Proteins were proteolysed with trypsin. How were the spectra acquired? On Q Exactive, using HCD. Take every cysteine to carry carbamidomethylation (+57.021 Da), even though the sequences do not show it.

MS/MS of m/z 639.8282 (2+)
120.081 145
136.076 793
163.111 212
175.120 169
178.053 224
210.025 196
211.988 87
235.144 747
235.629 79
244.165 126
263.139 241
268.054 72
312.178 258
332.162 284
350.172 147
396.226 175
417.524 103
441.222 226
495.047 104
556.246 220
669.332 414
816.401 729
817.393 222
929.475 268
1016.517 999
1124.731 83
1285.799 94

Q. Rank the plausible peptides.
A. VYSLFLDEHR
Conf.: firm

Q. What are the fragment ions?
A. 120.081: imm. F, 136.076: imm. Y, 175.120: y1, 235.144: a2, 263.139: b2, 312.178: y2, 332.162: b3-H2O, 350.172: b3, 441.222: y3, 556.246: y4, 669.332: y5, 816.401: y6, 929.475: y7, 1016.517: y8